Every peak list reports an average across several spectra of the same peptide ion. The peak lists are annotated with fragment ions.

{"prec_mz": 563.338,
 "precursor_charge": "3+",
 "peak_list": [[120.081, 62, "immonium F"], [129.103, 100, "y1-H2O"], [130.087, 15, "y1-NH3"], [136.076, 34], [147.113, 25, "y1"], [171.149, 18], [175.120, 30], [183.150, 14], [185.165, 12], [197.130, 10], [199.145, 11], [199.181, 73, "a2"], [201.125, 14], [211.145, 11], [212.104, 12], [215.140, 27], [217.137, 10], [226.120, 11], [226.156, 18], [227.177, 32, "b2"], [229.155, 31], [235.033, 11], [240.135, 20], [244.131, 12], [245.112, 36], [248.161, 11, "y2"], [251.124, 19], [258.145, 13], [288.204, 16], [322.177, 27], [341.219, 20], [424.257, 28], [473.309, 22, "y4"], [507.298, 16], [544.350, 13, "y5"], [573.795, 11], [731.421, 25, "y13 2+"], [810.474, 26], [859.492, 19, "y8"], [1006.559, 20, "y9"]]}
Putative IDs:
* LIVVEKFSVEAPKTK, probability 0.99
Mods: none
Chemical formula: C79H134N18O22
Organism: Escherichia coli

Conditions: Source species: Escherichia coli. Ion dissociation was performed by HCD.